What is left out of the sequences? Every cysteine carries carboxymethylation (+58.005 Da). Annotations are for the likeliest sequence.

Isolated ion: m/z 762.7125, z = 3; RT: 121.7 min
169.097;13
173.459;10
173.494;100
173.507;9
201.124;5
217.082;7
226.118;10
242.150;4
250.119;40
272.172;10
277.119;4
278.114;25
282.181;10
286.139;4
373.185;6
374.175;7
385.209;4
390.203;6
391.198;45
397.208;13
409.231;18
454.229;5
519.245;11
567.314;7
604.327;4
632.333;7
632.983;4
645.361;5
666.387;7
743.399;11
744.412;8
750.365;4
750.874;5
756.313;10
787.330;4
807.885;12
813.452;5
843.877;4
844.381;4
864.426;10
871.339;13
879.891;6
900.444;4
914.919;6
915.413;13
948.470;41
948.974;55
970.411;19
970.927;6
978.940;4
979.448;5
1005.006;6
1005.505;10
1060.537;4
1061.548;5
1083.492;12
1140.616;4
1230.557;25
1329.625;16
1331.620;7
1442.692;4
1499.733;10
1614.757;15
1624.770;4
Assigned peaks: 272.172 y2 +PR; 409.231 y3 +H; 756.313 y6 +CAD; 871.339 y7 +D; 970.411 y8 +V; 1083.492 y9 +L; 1230.557 y10 +F; 1329.625 y11 +V; 1499.733 y13 +GI; 750.365 y13(2+); 1614.757 y14 +N[+0.9840]; 807.885 y14(2+); 864.426 y15(2+) +I; 948.470 y17(2+) +PA; 1005.006 y18(2+) +L; 278.114 b2 +NY; 391.198 b3 +L; 373.185 b3-18; 374.175 b3-17; 250.119 a2; 169.097 PA internal; 282.181 LPA internal; 286.139 IN[+0.9840]G internal; 385.209 N[+0.9840]GIV internal; 397.208 PAIN[+0.9840] internal; 454.229 PAIN[+0.9840]G internal; 567.314 PAIN[+0.9840]GI internal; 948.974 y17(2+) isotope; 1005.505 y18(2+) isotope
Match: NYLPAIN[+0.9840]GIVFLVDCADHPR
Match confidence: 99%
Elemental formula: C103H156N26O31S
Precursor mass error: +0.3 ppm
Matched intensity: 60%
Bonds covered: 13 of 19
Taxon: Sus scrofa
Precursor neutral mass: 2285.116 Da
Order taken from the database: N1-Y2, P4-A5, G8-I9, C15-D17, P19-R20

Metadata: Organism(s): Sus scrofa. Sample details: material: vocal fold; treatment: decellularized. The protease here was trypsin. The data come from Orbitrap Fusion.